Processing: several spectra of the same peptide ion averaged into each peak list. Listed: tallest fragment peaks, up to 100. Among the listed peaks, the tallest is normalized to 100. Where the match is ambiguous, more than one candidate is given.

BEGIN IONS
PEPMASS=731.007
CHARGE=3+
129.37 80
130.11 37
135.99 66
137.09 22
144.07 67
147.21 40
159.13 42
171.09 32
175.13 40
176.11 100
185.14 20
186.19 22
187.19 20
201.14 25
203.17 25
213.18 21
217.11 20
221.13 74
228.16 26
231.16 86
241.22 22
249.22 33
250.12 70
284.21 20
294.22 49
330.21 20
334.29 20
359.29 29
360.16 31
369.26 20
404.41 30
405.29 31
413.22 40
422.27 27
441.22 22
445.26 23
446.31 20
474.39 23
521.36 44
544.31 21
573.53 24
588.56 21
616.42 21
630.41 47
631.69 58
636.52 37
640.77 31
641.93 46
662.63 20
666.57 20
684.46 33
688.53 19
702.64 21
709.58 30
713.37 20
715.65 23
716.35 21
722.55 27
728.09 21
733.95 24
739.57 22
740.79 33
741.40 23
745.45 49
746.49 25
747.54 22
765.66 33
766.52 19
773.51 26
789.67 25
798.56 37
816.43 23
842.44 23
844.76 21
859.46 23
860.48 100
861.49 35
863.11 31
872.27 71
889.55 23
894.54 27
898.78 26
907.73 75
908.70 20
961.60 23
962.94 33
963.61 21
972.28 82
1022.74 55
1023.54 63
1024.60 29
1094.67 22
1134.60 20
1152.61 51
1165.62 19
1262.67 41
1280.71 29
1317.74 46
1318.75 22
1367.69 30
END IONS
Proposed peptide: FTEAFDLSKEEEEDVQFK
P(correct): 99%
Other candidates: none
Theoretical neutral mass: 2190.0005 Da
Matched peaks: y1 = 147.21 | a2 = 221.13 | b2 = 249.22 | y2 = 294.22 | y3 = 422.27 | y4 = 521.36 | y5 = 636.52 | y10++ = 640.77 | y11++ = 684.46 | y12++ = 740.79 | y6 = 765.66 | y6 13C = 766.52 | y13++ = 798.56 | y14++ = 872.27 | y7 = 894.54 | y15++ = 907.73 | y16++ = 972.28 | y17++ = 1022.74 | y8 = 1023.54 | y8 13C = 1024.60 | y9 = 1152.61 | y10 = 1280.71 | y11 = 1367.69

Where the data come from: The sample was sourced from Zea mays. The experiment used HCD for fragmentation. Fragment masses are of low resolution, good to about 0.5 m/z.